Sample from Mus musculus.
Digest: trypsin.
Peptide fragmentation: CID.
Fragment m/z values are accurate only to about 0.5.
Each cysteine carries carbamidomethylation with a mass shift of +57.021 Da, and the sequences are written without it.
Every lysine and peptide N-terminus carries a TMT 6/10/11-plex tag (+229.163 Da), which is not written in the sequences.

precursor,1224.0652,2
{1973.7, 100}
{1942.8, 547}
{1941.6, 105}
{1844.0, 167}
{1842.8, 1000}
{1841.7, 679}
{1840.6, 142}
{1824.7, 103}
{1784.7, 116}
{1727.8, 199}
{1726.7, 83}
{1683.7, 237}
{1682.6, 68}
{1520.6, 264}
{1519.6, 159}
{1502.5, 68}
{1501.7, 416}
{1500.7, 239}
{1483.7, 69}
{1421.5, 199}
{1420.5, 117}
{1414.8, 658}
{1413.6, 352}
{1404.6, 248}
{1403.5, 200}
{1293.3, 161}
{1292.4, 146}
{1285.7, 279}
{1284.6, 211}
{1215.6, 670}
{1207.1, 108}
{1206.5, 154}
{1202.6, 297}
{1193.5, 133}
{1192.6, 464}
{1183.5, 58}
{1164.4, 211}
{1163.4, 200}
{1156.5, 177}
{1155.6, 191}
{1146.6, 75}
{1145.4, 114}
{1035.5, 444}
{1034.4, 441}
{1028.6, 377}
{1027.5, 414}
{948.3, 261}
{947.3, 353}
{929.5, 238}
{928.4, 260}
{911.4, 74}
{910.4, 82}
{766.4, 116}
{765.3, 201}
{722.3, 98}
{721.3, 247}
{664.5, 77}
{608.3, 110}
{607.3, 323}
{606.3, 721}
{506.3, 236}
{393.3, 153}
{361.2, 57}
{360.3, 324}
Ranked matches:
1) YLTGTYVQEESPEDMDAGGR (99%)
Mods: only the fixed ones
Molecular formula: C101[13C]4H160N25[15N]O39S
Calculated mass: 2446.1161 Da
Error: -0.1 ppm
Share of listed intensity explained: 46%
Cleavages seen: 14 of 19
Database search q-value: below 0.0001
Source protein: Arf-GAP with GTPase, ANK repeat and PH domain-containing protein 1 (Agap1, E9Q3K3)
Location: 339-358
Neutral mass: 2446.116 Da
Residues whose order the peaks leave open: P12-E13, M15-D16, A17-R20
Fragment matches: y4+ 360.3, y4+ M+1 361.2, b1+ 393.3, b2+ 506.3, y6+ 606.3, b4+ 664.5, y7+ 721.3, y7+ M+1 722.3, b5+ 765.3, b5+ M+1 766.4, b6-H2O+ 910.4, b6+ 928.4, y9+ 947.3, y9+ M+1 948.3, b7+ 1027.5, y10+ 1034.4, y11-H2O+ 1145.4, y11-H2O+ M+1 1146.6, b8+ 1155.6, y11+ 1163.4, b9+ 1284.6, y12+ 1292.4, y13-NH3+ 1403.5, b10+ 1413.6, y13+ 1420.5, b11-NH3+ 1483.7, b11+ 1500.7, y14+ 1519.6, y15+ 1682.6, b13+ 1726.7, b14-NH3+ 1824.7, y17+ 1840.6, b14+ 1841.7, y18+ 1941.6